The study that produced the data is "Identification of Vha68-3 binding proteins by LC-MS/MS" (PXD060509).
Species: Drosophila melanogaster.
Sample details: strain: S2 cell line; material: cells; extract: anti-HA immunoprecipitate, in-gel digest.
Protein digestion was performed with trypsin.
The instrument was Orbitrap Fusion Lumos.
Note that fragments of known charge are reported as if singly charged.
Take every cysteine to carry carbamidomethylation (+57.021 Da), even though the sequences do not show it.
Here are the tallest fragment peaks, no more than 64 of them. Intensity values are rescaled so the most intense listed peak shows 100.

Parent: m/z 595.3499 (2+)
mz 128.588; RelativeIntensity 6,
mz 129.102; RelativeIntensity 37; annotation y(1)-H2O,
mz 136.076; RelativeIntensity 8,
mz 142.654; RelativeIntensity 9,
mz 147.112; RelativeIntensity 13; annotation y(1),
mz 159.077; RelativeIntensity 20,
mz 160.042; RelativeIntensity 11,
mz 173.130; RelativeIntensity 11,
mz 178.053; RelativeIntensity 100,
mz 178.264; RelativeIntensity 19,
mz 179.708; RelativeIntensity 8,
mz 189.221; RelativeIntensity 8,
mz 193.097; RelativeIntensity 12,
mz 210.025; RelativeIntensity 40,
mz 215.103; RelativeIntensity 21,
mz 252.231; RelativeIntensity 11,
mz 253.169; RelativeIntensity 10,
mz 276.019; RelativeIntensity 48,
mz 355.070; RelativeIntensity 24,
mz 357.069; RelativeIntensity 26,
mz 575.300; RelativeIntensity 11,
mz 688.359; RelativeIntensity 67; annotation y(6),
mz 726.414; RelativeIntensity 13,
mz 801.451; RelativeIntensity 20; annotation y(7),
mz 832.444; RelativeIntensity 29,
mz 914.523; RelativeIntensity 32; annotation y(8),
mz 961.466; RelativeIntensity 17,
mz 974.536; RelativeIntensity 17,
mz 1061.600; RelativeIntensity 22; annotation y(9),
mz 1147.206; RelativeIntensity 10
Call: KFLLPQQSTK [99%]
Formula: C55H92N14O15 | Precursor mass error: -1.2 ppm | From protein: Pleckstrin homology domain-containing family F member 1 homolog (rush, O76902) | Protein positions: 190-199 | Observed mass: 1188.685 Da